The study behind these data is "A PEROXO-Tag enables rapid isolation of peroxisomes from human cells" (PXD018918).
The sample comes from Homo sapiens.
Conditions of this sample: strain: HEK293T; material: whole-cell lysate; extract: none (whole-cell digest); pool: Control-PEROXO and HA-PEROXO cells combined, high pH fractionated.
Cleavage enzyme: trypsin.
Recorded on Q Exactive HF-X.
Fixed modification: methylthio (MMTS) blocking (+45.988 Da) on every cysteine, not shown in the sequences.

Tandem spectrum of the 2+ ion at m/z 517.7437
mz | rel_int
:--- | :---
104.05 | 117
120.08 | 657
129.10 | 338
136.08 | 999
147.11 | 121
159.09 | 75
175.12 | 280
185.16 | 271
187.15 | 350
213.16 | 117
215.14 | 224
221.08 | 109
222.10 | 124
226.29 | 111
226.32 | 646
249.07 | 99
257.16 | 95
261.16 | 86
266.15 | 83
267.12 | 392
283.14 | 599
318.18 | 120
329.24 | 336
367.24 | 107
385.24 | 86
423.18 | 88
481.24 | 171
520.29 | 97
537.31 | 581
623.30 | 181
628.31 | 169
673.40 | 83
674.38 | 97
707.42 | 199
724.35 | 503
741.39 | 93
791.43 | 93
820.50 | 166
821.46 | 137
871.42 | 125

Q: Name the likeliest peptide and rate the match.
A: YFTTVCVR [very high]

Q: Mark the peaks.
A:
  175.12 y1
  423.18 y3
  623.30 y5
  724.35 y6
  871.42 y7
  257.16 y2-NH3
  283.14 a2
  120.08 imm. F
  136.08 imm. Y

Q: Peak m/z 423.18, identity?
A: m/z 423.18 is due to y3, that is, the last 3 residues (CVR), charge 1+.

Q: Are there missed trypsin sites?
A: No, none.

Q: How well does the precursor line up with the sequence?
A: Computed m/z 517.7435, giving +0.3 ppm error.

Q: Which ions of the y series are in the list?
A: y1, y3, y5, y6 and y7.